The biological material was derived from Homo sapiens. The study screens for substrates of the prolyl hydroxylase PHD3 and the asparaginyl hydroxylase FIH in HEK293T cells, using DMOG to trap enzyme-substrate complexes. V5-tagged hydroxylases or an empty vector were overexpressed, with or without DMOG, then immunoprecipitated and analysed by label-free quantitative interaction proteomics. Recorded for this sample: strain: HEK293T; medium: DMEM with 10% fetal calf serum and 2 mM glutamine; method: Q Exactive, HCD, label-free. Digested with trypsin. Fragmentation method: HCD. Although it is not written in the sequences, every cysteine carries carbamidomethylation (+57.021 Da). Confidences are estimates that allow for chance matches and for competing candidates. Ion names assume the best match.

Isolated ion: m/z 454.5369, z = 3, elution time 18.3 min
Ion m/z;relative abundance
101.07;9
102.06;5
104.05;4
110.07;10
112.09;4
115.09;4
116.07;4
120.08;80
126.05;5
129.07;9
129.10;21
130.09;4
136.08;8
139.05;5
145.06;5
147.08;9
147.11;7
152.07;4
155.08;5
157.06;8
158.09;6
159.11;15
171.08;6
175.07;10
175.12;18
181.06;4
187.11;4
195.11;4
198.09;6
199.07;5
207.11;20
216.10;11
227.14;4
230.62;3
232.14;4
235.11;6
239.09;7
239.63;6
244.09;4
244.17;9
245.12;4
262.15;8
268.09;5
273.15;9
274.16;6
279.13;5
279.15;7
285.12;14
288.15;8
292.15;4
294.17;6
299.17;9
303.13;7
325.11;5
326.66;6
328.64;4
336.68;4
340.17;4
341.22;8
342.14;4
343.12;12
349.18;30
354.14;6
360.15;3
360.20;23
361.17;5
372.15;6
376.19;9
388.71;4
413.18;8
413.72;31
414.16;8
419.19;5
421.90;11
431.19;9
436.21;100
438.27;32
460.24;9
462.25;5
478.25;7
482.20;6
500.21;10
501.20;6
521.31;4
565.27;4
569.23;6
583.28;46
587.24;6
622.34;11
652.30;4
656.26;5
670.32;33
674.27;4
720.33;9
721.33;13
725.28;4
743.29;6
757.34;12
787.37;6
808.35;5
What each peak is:
a_1	101.07
immonium R-NH3	112.09
immonium F	120.08
int. GA	129.07
int. SG	145.06
int. SS-CO	147.08
int. SS-H2O	157.06
y_1-NH3	158.09
int. SS	175.07
y_1	175.12
b_2-H2O	198.09
b_2-NH3	199.07
int. SF-CO	207.11
b_2	216.10
int. SF	235.11
y_2-NH3	245.12
y_2	262.15
b_3-H2O	285.12
y_5^2+	292.15
b_3	303.13
y_6-H2O^2+	326.66
b_4-H2O	342.14
b_4-NH3	343.12
y_3	349.18
b_4	360.15
b_5-H2O	413.18
b_5-NH3	414.16
y_4-NH3	419.19
b_5	431.19
y_4	436.21
b_6-H2O	500.21
b_6-NH3	501.20
y_5-H2O	565.27
y_5	583.28
b_7-H2O	587.24
y_6-H2O	652.30
y_6	670.32
b_8-H2O	674.27
y_7	757.34
Likeliest peptide: QSSGASSSSFSSSR
Probability: 0.99
Other contenders: -
Modified residues: none
Calculated monoisotopic mass: 1360.5855 Da
Mass error: +2.5 ppm
Bond coverage: 11 of 13
Protein match: ATP-dependent RNA helicase DDX3X (DDX3X, O00571)
Organism: Homo sapiens
Measured neutral mass: 1360.589 Da
Residues the ladder does not order: Q1-S2